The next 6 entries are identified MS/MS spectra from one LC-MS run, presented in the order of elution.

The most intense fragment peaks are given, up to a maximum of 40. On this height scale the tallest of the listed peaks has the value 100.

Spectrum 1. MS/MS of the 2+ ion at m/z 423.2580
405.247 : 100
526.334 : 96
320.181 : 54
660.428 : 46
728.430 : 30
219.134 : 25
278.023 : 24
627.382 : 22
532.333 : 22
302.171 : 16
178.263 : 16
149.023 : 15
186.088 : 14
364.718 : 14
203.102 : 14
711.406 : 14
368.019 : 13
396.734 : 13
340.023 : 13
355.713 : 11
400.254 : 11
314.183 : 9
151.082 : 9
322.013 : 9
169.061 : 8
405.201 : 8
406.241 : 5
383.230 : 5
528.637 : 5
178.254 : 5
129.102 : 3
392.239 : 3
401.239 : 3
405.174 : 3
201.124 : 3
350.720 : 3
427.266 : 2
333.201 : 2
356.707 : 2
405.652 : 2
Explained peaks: 526.334 = b5 | 320.181 = y3 | 660.428 = y6 | 728.430 = b7 | 219.134 = y2 | 627.382 = b6 | 532.333 = y5 | 302.171 = y3-18 | 186.088 = b2 | 364.718 = b7(2+) | 203.102 = int. TT | 711.406 = b7-17 | 355.713 = b7-18(2+) | 314.183 = b3 | 169.061 = b2-17 | 401.239 = y4-18 | 201.124 = y2-18 | 427.266 = b4
Top candidate: GQKLVTTV, almost certain, 99%
Elemental formula: C37H68N10O12; Error: -0.4 ppm; Measured neutral mass: 844.501 Da

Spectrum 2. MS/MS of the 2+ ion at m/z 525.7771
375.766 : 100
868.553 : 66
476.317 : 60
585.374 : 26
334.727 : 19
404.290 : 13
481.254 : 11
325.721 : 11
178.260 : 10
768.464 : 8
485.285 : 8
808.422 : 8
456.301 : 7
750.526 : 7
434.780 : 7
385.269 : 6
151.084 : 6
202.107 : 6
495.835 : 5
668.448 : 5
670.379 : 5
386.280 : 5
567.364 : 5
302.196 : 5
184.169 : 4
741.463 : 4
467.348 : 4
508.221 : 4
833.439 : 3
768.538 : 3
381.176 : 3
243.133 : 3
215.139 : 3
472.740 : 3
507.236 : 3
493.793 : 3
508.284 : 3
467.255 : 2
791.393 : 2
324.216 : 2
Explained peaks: 481.254 = b8(2+) | 808.422 = y7 | 670.379 = b6 | 833.439 = b7 | 381.176 = y3 | 243.133 = b2 | 215.139 = a2 | 472.740 = b8-17(2+) | 791.393 = y7-17
Top candidate: IEEKVAYQA, highly likely, 90%
Elemental formula: C47H75N11O16; Error: +0.3 ppm; Measured neutral mass: 1049.540 Da

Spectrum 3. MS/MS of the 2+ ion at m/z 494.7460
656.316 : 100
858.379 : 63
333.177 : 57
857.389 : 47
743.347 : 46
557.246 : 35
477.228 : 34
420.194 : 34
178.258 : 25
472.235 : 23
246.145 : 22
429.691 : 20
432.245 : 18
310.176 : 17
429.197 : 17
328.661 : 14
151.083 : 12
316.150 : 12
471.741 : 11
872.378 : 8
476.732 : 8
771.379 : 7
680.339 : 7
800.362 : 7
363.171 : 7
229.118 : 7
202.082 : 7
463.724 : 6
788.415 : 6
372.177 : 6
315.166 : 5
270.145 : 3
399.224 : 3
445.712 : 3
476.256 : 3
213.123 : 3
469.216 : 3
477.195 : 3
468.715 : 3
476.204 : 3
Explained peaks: 656.316 = b5 | 333.177 = y3 | 857.389 = b7 | 743.347 = b6 | 557.246 = b4 | 420.194 = b7-18(2+) | 246.145 = y2 | 432.245 = y4 | 328.661 = b5(2+) | 316.150 = y3-17 | 363.171 = b6-18(2+) | 229.118 = y2-17 | 202.082 = int. SN | 372.177 = b6(2+) | 315.166 = y3-18
Top candidate: HQYQVSNL, almost certain, 99%
Elemental formula: C43H65N13O14; Error: +0.1 ppm; Measured neutral mass: 987.477 Da

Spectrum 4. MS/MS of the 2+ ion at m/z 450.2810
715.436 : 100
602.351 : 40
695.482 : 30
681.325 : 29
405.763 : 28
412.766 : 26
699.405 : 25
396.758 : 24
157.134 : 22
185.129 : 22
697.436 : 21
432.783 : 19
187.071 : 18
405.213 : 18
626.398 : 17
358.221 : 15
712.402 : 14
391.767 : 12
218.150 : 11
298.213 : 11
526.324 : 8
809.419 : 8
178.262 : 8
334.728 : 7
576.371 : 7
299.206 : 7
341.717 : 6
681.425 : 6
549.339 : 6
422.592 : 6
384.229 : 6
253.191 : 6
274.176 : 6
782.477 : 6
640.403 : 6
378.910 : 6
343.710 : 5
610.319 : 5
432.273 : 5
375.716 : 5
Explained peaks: 715.436 = y7 | 602.351 = y6 | 695.482 = b7 | 412.766 = b8(2+) | 157.134 = a2 | 185.129 = b2 | 187.071 = y2-18 | 358.221 = y7(2+) | 298.213 = b3 | 299.206 = int. LGK
Top candidate: ALLGKVIEG, almost certain, 99%
Elemental formula: C41H74N10O12; Error: -1.5 ppm; Measured neutral mass: 898.547 Da

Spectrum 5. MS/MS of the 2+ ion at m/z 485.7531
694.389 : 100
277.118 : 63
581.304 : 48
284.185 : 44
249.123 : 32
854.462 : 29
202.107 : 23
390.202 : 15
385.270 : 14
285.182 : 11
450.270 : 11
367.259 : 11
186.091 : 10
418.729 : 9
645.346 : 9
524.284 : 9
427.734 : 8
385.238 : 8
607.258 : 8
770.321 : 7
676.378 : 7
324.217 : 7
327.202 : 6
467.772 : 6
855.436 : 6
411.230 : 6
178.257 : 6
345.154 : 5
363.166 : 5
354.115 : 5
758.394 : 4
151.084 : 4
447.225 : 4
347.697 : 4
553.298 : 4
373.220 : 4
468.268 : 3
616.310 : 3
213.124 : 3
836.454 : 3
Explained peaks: 694.389 = y7 | 277.118 = b2 | 581.304 = y6 | 249.123 = a2 | 390.202 = b3 | 524.284 = y5 | 676.378 = y7-18 | 855.436 = b8 | 447.225 = b4 | 347.697 = y7(2+)
Top candidate: FEIGGTIHP, almost certain, 99%
Elemental formula: C45H67N11O13; Error: -0.3 ppm; Measured neutral mass: 969.492 Da
Likely co-fragmented peptide: VLNPETTVV, 2+, precursor 486.27. Ions: 327.202 = b3 | 553.298 = b5 | 645.346 = y6 | 854.462 = b8

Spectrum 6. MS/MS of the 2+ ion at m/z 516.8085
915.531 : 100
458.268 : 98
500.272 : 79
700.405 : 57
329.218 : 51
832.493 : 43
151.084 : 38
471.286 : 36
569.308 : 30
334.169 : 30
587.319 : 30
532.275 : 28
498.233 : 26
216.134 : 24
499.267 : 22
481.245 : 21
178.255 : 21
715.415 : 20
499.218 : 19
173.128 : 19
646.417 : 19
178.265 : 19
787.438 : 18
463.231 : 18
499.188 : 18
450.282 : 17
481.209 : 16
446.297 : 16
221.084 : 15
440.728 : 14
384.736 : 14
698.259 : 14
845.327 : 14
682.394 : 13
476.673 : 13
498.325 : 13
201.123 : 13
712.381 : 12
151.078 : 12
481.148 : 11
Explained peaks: 915.531 = b8 | 458.268 = b8(2+) | 700.405 = b6 | 329.218 = int. ISK | 832.493 = y7 | 569.308 = b5-18 | 587.319 = b5 | 216.134 = int. SK | 173.128 = a2 | 646.417 = y6 | 787.438 = b7 | 446.297 = y4 | 682.394 = b6-18 | 201.123 = b2
Top candidate: SLWSIISKV, almost certain, 99%
Elemental formula: C49H81N11O13; Error: +0.9 ppm; Measured neutral mass: 1031.602 Da

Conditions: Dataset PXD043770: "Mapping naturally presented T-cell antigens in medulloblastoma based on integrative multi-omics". Sampled organism(s): Homo sapiens. Experimental condition: material: brain tumor tissue; clinical group: medulloblastoma; extract: HLA class I immunoprecipitation (W6/32). Protease: none. Spectra from Orbitrap Fusion Lumos, fragmentation method CID.